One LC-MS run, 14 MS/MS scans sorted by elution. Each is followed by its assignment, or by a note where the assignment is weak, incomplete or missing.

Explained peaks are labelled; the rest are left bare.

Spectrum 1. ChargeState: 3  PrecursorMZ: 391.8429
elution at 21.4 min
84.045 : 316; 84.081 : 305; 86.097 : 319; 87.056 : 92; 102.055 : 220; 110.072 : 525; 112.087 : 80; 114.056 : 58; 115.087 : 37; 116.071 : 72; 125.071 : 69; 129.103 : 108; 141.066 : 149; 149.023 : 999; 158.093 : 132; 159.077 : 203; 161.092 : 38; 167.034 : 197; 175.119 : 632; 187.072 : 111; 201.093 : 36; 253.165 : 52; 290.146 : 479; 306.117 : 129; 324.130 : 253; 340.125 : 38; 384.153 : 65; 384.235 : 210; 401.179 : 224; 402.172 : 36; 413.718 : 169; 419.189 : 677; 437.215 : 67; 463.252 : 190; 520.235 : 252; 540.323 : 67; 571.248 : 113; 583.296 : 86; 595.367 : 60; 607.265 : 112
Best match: no reliable match

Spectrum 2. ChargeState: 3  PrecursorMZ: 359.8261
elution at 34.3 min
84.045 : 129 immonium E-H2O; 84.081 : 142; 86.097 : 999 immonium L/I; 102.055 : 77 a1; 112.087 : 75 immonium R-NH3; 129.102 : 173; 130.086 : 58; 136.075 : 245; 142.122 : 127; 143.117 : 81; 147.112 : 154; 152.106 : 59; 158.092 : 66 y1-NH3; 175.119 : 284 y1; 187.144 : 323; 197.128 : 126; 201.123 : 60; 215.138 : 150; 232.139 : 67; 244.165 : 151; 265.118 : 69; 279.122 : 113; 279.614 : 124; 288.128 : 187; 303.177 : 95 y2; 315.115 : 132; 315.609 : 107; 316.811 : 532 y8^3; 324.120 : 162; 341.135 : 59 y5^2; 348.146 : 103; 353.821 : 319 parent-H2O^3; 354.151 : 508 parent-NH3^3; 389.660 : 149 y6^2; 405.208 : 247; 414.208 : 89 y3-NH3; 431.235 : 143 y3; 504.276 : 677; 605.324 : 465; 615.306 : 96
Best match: EGIPPDQQR + a calcium ion in place of two protons (+37.947 Da) (site open)
ID confidence: 75%
Alternative assignments: something unlisted (25%)

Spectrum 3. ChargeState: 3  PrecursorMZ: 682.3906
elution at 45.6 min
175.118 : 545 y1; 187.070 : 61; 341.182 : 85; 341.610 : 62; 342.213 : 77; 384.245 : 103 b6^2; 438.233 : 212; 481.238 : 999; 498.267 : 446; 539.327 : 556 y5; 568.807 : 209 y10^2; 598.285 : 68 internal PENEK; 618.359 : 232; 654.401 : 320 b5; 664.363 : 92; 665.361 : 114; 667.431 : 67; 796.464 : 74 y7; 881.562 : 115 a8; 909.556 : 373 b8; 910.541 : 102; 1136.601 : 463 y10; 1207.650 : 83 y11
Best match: LRAAK[GG]LAAPENEKPAPVR
ID confidence: 35%
Alternative assignments: something unlisted (65%)

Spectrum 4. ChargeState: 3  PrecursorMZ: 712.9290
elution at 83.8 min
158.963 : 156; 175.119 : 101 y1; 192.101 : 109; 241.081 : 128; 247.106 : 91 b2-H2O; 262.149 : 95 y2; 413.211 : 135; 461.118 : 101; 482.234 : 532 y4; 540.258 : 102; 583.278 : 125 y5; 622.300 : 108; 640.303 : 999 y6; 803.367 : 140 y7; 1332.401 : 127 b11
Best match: YTFDDDDDDDDYGTGYSR picked at isotope +2
ID confidence: 90%
Alternative assignments: none found
Theoretical neutral mass: 2133.7559 Da | Order taken from the database: Y1-D11, G15-Y16

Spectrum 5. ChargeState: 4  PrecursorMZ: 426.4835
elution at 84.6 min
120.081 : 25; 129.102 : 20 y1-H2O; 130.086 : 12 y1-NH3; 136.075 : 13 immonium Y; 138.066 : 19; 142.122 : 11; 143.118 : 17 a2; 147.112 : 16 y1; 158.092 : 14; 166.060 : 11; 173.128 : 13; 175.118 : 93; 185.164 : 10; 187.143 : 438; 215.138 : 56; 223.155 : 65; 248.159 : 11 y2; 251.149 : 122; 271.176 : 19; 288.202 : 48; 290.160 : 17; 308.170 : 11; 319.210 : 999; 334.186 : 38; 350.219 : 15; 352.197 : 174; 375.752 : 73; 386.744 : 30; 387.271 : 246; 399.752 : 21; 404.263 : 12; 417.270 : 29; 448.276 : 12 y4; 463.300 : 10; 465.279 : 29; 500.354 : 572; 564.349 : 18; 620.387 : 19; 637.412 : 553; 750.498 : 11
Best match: IGSEVYHNLK[GG]SLTK
ID confidence: 30%
Alternative assignments: something unlisted (70%)

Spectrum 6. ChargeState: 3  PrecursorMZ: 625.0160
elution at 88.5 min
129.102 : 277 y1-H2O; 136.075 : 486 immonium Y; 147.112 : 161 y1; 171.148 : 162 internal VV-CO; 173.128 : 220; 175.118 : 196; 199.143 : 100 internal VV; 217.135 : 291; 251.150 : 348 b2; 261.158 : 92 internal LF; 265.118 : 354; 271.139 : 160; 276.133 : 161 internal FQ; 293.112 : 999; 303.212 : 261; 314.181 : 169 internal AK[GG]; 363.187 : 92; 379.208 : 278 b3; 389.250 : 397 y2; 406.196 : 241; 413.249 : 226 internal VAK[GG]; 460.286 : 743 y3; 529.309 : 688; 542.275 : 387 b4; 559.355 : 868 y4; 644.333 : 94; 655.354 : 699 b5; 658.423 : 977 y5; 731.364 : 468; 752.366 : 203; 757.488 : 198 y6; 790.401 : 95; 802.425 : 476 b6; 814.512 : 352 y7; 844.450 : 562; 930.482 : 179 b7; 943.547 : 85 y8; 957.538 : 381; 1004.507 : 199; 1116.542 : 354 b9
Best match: IHQYLFQEGVVVAK[GG]K
ID confidence: 90%
Alternative assignments: none found
Theoretical neutral mass: 1872.0258 Da | Precursor mass error: +0.2 ppm | Order taken from the database: I1-H2

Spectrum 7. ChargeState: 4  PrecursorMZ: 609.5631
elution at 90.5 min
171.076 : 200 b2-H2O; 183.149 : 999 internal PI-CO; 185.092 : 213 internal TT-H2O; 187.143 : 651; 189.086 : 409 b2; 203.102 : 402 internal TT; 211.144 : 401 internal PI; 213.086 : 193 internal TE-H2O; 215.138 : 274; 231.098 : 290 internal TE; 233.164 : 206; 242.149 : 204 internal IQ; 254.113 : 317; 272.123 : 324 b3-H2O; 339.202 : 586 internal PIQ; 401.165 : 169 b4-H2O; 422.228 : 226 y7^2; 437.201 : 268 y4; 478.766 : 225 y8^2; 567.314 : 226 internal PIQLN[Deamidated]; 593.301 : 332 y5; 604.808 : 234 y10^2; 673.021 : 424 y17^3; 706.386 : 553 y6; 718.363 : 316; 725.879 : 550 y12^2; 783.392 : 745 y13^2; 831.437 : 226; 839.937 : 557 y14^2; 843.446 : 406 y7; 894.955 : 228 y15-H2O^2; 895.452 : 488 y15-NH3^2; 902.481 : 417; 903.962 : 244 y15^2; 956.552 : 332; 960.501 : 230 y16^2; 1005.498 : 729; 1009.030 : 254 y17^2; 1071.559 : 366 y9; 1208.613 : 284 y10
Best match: STTEPIQLN[Deamidated]NKHDLHLRPGTY
ID confidence: 95%
Alternative assignments: none found
Theoretical neutral mass: 2434.2241 Da | Precursor mass error: -0.3 ppm | Order taken from the database: S1-T2, T3-E4, N10-K11, P18-Y21

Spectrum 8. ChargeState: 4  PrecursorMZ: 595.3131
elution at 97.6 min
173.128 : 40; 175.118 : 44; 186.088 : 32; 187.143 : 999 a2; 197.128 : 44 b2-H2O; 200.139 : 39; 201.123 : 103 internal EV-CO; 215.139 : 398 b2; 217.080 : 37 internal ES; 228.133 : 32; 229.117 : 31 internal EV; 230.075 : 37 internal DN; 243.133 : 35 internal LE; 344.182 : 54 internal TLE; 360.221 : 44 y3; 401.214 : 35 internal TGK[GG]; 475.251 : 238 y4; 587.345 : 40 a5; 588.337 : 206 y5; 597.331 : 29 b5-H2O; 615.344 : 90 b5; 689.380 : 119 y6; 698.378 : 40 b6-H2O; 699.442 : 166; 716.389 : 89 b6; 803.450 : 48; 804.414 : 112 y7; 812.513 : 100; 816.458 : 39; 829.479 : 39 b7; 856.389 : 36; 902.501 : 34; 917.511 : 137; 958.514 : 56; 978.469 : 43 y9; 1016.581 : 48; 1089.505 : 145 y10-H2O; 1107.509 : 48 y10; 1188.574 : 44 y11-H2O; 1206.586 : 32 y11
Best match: TLTGK[GG]TITLEVESSDTIDNVK
ID confidence: 90%
Alternative assignments: none found
Theoretical neutral mass: 2377.2224 Da | Precursor mass error: +0.4 ppm | Order taken from the database: T1-L2, T3-K5, T8-E10, N19-K21

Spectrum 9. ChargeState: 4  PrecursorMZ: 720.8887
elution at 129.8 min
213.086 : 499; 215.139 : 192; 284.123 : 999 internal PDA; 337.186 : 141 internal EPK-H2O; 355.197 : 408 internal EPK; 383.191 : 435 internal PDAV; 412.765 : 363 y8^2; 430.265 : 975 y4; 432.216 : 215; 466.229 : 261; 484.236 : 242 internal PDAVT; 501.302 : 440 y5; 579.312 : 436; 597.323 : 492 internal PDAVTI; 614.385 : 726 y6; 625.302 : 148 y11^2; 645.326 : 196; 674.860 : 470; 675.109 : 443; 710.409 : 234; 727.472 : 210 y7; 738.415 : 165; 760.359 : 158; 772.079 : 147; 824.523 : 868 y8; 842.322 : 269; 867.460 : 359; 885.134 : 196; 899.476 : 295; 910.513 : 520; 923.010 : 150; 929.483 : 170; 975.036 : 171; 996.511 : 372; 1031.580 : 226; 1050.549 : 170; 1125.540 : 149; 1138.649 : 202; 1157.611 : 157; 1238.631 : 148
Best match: TGPKALPDAVTIIEPKEEEPILAPSVK and a calcium ion in place of two protons (+37.947 Da), position not fixed by the fragments
ID confidence: 40%
Alternative assignments: something unlisted (60%)

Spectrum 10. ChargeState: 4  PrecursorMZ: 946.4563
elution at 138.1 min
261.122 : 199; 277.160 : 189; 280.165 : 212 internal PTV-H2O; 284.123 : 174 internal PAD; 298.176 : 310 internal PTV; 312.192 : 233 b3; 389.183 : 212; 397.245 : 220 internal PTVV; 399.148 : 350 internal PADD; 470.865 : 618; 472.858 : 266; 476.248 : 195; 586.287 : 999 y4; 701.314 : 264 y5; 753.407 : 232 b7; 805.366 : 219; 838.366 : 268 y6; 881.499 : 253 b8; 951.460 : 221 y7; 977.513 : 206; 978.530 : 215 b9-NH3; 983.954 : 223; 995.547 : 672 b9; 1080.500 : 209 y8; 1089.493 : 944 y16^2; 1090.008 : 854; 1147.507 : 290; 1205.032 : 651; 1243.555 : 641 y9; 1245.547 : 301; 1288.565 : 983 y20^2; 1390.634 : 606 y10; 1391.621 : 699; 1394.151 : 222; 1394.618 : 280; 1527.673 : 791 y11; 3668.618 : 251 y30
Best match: IPTVVQDKNPNPADDPDFYKHFYELHDYFEK picked at isotope +1
ID confidence: 75%
Alternative assignments: IPTVVQDKNPN[Deamidated]PADDPDFYKHFYELHDYFEK (10%)
The extra dalton could be deamidation or an isotope peak.

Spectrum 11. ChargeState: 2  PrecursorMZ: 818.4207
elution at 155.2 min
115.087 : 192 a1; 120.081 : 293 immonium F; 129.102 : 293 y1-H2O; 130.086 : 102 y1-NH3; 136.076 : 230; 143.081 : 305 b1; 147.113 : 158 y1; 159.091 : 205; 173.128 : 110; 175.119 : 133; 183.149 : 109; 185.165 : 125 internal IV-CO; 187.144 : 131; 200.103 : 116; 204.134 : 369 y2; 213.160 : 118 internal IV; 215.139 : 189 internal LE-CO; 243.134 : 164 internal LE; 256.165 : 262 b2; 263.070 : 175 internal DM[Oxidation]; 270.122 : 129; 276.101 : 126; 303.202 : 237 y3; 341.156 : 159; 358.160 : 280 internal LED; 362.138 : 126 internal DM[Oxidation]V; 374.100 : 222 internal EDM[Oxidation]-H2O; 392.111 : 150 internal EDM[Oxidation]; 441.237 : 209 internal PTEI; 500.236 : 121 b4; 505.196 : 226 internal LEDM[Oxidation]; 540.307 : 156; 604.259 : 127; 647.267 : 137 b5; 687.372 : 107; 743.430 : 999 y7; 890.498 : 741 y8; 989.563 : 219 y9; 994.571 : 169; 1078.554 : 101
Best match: [Carbamyl]-VLEDM[Oxidation]VFPTEIVGK
ID confidence: 90%
Alternative assignments: none found
Theoretical neutral mass: 1634.8226 Da | Precursor mass error: +2.6 ppm | Order taken from the database: E3-D4, P8-I11

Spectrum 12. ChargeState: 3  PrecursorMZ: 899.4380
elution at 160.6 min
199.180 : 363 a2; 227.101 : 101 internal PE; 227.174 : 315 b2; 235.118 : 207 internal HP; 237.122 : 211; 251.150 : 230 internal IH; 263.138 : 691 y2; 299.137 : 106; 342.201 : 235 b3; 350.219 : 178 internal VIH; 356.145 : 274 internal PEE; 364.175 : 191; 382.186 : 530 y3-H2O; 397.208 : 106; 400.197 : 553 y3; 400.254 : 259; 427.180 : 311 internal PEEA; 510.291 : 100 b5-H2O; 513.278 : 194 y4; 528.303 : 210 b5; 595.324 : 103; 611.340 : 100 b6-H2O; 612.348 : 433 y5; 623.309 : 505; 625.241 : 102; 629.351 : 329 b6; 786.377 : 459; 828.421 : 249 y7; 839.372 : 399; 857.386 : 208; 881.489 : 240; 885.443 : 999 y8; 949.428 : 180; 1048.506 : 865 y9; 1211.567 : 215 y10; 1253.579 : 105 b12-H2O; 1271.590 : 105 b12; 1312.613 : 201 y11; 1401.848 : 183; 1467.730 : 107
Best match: LLDSVTPEEASELTYYGSEVIHPF
ID confidence: 99%
Alternative assignments: none found
Theoretical neutral mass: 2695.2905 Da | Precursor mass error: +0.6 ppm | Order taken from the database: S4-V5, P7-E12, S18-E19, P23-F24

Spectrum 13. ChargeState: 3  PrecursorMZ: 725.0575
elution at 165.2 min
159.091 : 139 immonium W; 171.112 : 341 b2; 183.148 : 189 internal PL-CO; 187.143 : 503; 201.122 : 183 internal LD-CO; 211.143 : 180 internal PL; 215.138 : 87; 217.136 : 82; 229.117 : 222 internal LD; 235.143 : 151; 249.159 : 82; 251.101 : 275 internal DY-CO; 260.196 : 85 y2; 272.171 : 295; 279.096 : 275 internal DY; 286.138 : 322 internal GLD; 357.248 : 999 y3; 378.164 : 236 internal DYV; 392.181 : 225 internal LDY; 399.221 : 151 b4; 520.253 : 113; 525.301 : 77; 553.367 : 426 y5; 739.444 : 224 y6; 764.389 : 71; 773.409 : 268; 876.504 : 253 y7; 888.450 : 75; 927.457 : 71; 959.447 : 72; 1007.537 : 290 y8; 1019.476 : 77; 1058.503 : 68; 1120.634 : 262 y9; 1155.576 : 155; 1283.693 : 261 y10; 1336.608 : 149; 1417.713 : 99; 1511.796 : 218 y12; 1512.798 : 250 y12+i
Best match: LGLDYVDLYLMHWPVPLK picked at isotope +1
ID confidence: 99%
Alternative assignments: none found
Theoretical neutral mass: 2171.1489 Da | Order taken from the database: L1-G2, L3-D4, Y5-V6, D7-L8, P14-V15, L17-K18

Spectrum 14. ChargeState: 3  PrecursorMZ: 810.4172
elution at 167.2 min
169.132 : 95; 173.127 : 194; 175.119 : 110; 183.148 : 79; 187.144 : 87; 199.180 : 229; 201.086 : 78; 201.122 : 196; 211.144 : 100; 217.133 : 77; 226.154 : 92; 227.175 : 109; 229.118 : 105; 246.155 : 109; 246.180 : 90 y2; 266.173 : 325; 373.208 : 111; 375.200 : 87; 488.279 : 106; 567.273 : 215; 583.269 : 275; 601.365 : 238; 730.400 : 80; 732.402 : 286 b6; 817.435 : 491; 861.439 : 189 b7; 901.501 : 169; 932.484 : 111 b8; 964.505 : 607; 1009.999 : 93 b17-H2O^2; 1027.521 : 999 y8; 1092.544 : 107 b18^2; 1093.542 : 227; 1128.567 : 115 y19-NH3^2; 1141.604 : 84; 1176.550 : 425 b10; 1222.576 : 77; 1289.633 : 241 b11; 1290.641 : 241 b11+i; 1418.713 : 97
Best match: RVFITDEAEDLIPEWLSFVK with a sodium ion in place of a proton (+21.982 Da) (unlocalised)
ID confidence: 40%
Alternative assignments: something unlisted (60%)

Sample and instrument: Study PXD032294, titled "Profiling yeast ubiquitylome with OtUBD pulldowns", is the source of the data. Sample species: Saccharomyces cerevisiae. The sample: material: whole cell lysate, affinity pulldown eluate; medium: YPD; time: mid-exponential phase. The peptides come from proteins digested with trypsin. Which instrument? Q Exactive.